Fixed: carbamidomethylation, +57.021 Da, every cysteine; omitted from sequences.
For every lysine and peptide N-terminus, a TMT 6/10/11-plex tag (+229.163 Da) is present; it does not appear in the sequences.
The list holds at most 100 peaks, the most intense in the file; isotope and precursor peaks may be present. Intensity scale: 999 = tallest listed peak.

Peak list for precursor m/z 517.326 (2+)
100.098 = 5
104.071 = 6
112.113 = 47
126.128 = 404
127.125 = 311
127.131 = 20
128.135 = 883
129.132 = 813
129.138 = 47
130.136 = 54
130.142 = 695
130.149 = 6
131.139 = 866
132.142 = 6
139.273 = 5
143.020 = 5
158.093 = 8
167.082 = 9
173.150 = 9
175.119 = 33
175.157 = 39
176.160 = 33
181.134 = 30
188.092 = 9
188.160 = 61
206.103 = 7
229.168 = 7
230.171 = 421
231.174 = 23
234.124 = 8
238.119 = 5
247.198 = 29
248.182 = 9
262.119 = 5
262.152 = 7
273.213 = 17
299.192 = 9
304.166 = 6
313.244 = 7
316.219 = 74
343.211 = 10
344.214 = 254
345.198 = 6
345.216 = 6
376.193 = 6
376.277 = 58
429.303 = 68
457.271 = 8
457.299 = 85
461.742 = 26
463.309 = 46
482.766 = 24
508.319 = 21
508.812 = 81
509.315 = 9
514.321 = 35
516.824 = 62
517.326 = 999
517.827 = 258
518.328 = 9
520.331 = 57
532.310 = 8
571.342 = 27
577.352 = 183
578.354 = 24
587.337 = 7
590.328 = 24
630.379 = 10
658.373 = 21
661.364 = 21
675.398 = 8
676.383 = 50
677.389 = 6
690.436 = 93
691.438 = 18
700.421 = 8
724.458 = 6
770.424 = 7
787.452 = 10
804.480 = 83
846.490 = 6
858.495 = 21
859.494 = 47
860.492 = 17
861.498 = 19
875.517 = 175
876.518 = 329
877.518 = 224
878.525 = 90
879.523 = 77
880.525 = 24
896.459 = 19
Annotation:
376.277 y1 +K
463.309 y2 +S
520.331 y3 +G
577.352 y4 +G
457.299 b3 +VGA
514.321 b4 +G
571.342 b5 +G
658.373 b6 +S
630.379 y5-H2O
429.303 a3
508.319 prec-H2O(2+)
508.812 prec-NH3(2+)
517.326 prec(2+)
230.171 tag ion
126.128 tag reporter
127.125 tag reporter
127.131 tag reporter
128.135 tag reporter
129.132 tag reporter
129.138 tag reporter
130.136 tag reporter
130.142 tag reporter
130.149 tag reporter
131.139 tag reporter
132.142 tag reporter iso1
231.174 tag ion iso1
509.315 prec-NH3(2+) iso1
517.827 prec(2+) iso1
518.328 prec(2+) iso2
578.354 y4 iso1
Leading candidate: VGAGGSK - very likely, 85%
Modified residues: only the fixed ones
Molecular formula: C39[13C]8H82N10[15N]2O13
Protein's organism: Mus musculus
Cleavage: one end was not made by the enzyme

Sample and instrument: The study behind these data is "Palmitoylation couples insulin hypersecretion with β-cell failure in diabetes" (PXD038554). Derived from Mus musculus. Recorded for this sample: material: pancreatic islets; extract: acyl-RAC palmitoylated protein enrichment. Proteolysis was carried out with trypsin. Instrument of acquisition: Q Exactive HF.